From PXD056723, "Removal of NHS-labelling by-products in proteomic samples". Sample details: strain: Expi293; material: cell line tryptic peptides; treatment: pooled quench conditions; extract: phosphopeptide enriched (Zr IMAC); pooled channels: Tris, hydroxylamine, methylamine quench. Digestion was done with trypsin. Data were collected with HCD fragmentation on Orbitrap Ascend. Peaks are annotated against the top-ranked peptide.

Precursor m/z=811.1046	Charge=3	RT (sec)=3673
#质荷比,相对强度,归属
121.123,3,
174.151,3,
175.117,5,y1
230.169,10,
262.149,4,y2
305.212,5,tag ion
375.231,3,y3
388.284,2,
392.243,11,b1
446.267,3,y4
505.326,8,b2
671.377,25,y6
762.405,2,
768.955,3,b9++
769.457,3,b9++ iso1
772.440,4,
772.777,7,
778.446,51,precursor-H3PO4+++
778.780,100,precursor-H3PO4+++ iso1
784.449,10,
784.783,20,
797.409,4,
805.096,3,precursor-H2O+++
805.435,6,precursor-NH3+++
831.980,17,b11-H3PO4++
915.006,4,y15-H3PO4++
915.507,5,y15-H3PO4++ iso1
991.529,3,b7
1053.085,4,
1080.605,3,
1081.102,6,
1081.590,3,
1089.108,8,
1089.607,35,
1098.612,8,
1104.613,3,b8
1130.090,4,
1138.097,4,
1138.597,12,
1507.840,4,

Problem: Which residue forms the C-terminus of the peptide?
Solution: Arginine, R.

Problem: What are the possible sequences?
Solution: [+304.2071]-SLPSSSQLK[+304.2071]GS[+79.9663]PQAISR
Reliability: 99%
Runners-up: none close

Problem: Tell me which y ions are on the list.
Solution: y1, y2, y3, y4 and y6.

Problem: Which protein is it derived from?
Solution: Protein ELYS (AHCTF1, Q8WYP5, Homo sapiens), residues 1150 to 1166.